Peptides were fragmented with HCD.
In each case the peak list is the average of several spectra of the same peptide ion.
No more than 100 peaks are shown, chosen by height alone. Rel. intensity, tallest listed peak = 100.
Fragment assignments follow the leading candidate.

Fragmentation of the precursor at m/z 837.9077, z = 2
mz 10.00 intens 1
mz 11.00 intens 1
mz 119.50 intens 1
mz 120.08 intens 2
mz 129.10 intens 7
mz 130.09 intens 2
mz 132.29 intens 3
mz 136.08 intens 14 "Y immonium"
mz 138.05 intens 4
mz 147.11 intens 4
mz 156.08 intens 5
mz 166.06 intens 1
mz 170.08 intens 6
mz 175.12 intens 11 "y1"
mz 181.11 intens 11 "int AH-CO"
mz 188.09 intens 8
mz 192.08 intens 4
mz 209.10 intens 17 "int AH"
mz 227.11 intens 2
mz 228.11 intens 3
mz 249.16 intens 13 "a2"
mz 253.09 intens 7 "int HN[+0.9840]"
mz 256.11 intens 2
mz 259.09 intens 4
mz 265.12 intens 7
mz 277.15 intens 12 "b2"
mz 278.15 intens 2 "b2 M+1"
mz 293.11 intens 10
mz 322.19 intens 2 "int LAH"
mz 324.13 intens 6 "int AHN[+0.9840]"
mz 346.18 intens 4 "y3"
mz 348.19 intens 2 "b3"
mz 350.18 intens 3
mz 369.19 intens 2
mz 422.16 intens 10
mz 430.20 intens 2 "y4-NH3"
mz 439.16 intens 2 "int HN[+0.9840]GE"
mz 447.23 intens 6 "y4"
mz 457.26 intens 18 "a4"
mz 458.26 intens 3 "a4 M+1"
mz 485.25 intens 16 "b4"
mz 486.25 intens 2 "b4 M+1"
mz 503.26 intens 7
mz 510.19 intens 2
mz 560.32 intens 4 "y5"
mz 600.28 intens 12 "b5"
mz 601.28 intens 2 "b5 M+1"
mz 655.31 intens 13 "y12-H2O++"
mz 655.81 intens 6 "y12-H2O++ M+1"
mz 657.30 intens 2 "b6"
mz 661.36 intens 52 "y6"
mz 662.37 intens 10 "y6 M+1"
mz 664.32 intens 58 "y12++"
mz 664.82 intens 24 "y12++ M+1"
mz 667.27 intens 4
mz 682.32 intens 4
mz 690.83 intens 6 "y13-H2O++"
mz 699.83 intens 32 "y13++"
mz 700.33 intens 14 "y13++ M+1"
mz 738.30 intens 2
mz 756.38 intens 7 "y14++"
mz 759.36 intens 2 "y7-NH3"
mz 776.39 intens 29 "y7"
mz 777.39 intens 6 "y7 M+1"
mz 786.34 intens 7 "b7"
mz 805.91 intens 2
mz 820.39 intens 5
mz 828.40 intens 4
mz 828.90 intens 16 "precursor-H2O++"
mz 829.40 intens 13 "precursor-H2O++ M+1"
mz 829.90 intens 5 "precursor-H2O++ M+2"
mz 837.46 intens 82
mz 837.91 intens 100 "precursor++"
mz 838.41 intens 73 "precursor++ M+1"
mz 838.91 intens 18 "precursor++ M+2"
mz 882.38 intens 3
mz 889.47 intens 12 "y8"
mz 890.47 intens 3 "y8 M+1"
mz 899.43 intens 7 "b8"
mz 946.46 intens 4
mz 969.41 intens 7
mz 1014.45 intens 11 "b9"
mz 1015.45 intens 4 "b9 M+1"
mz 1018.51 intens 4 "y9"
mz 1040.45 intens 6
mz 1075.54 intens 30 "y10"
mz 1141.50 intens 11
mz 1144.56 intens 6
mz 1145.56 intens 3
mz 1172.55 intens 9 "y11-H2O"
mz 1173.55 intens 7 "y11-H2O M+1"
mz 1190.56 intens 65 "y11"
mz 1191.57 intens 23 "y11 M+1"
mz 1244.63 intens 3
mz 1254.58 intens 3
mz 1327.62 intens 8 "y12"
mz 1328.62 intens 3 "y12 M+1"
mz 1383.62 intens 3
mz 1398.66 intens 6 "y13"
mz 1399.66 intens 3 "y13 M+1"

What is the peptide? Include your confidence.
YLAHN[+0.9840]GEIN[+0.9840]TITGNR [near certain, 99%]

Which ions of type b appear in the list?
b2, b3, b4, b5, b6, b7, b8 and b9.

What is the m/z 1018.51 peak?
The peak at m/z 1018.51 comes from y9, that is, the last 9 residues (EINTITGNR), charge 1+.

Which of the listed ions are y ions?
y1, y3, y4, y5, y6, y7, y8, y9, y10, y11, y12, y13 and y14.

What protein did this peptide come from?
Glutamate synthase [NADPH] large chain (gltB, P09831), residues 234 to 248.